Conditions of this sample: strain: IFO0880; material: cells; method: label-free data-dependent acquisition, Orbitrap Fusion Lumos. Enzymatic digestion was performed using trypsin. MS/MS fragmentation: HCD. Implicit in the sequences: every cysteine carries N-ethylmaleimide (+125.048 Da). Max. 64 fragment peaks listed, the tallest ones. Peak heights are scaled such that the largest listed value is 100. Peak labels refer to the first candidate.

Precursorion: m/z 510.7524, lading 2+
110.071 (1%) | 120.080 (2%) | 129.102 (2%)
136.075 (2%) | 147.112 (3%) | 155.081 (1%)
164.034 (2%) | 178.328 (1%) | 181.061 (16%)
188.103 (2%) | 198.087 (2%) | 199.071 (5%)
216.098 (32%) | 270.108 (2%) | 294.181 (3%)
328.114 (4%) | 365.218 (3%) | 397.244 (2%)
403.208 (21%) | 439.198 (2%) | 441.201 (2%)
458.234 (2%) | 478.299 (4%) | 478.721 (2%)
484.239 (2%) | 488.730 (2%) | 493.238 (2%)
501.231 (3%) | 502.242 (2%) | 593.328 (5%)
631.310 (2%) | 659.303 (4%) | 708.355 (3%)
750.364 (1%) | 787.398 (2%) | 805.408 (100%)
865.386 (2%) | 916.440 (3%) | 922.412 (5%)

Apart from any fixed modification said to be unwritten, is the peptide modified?
No, nothing to report.

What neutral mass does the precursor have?
1019.490 Da, calculated as (m/z − 1.00728) × 2.

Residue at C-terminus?
Lysine, written K.

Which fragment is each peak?
| m/z | ion |
|---|---|
| 120.080 | F immonium |
| 129.102 | y1-H2O |
| 147.112 | y1 |
| 188.103 | a2 |
| 198.087 | b2-H2O |
| 199.071 | b2-NH3 |
| 216.098 | b2 |
| 294.181 | y2 |
| 328.114 | internal-PDD |
| 365.218 | y3 |
| 403.208 | y7²⁺ |
| 458.234 | y8-H2O²⁺ |
| 478.299 | y4 |
| 502.242 | p-NH3²⁺ |
| 593.328 | y5 |
| 659.303 | internal-PDDLAF |
| 708.355 | y6 |
| 787.398 | y7-H2O |
| 805.408 | y7 |
| 916.440 | y8-NH3 |

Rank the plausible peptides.
1. SQPDDLAFK	99%

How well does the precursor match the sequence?
Calculated m/z 510.7535 implies an error of -2.1 ppm.